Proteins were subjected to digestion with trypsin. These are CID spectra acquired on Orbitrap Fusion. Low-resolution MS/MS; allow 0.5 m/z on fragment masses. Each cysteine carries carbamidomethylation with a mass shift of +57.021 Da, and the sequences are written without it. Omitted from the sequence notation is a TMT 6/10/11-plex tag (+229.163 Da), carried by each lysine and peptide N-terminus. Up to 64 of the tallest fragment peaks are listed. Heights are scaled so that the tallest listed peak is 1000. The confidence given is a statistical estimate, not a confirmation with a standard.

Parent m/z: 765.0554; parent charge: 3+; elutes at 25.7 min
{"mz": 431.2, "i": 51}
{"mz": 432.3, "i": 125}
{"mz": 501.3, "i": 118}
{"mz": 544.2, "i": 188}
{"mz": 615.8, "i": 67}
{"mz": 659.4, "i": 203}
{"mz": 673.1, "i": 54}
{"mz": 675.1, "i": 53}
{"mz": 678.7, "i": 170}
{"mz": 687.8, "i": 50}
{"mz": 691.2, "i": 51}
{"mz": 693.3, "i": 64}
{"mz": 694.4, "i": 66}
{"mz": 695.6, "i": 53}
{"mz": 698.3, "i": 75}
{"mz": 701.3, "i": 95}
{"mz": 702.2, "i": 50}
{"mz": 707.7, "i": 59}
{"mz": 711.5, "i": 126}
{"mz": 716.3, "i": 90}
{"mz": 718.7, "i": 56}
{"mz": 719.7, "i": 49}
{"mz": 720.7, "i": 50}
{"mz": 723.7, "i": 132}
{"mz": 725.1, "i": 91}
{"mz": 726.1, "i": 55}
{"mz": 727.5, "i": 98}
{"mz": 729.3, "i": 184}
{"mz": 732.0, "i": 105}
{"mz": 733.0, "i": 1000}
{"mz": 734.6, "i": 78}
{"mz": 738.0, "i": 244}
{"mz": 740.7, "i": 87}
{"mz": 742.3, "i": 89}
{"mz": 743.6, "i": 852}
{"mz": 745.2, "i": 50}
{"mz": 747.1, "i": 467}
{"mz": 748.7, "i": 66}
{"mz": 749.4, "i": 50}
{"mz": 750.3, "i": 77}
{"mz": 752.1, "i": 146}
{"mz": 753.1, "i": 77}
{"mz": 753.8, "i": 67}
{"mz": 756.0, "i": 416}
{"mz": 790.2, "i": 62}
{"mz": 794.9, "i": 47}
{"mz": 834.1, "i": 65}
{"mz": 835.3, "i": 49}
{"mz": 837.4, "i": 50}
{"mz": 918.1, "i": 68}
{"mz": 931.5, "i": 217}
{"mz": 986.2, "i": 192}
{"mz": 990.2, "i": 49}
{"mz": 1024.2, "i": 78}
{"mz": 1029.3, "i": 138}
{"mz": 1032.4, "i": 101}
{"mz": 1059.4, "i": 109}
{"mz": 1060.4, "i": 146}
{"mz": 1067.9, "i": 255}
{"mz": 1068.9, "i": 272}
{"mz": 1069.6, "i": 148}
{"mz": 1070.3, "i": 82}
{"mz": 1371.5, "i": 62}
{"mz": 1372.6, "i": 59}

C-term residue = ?
R = arginine.

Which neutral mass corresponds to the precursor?
Computed: 2292.144 Da. Method: (m/z − 1.00728) × 3.

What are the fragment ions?
y5(2+) at 431.2 | b2 at 432.3 | b4 at 659.4 | y10-H2O(2+) at 743.6 | y13(2+) at 931.5 | b14(2+) at 1060.4

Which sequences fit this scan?
SDLNMQQQEEEEKAR
Match probability: 0.99
Not ruled out: none

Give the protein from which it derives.
Bridge-like lipid transfer protein family member 2 (BLTP2, Q14667), residues 2199 to 2213.

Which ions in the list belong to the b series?
b2, b4 and b14.

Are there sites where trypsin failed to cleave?
1 in total, after K13.